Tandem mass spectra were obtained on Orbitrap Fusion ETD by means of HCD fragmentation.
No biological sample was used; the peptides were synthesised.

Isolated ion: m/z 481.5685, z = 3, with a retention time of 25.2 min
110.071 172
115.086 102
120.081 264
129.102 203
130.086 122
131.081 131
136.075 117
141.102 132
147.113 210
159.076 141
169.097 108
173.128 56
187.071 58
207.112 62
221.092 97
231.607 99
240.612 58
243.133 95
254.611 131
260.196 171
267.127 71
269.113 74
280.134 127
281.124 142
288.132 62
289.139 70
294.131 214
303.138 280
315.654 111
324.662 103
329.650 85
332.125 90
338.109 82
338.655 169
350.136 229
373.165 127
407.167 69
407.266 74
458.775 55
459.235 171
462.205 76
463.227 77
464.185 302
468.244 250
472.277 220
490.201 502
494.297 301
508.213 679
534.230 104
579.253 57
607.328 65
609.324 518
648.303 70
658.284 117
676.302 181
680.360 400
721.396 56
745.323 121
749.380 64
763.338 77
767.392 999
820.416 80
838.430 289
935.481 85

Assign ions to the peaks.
[(110.071, "Imm-H"), (120.081, "Imm-F"), (129.102, "y1-H2O"), (130.086, "y1-NH3"), (131.081, "internal GT-CO"), (141.102, "internal PA-CO"), (147.113, "y1"), (159.076, "internal GT"), (169.097, "internal PA"), (187.071, "internal AD"), (254.611, "b5^2"), (260.196, "y2"), (294.131, "b6-H2O^2"), (303.138, "b6^2"), (329.650, "b7-H2O^2"), (332.125, "internal DSF-H2O"), (338.655, "b7^2"), (350.136, "internal DSF"), (373.165, "b8-H2O^2"), (407.167, "b4"), (407.266, "y3"), (459.235, "y9-H2O^2"), (468.244, "y9^2"), (490.201, "b5-H2O"), (494.297, "y4"), (508.213, "b5"), (609.324, "y5"), (648.303, "a7"), (676.302, "b7"), (680.360, "y6"), (745.323, "b8-H2O"), (749.380, "y7-H2O"), (763.338, "b8"), (767.392, "y7"), (820.416, "y8-H2O"), (838.430, "y8"), (935.481, "y9")]

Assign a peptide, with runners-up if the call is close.
PDHGTPASADSFIK, probability 99%

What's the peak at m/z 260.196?
The ion y2 gives the peak at m/z 260.196; it corresponds to the last 2 residues (IK), charge 1+.

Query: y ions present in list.
y1, y2, y3, y4, y5, y6, y7, y8 and y9.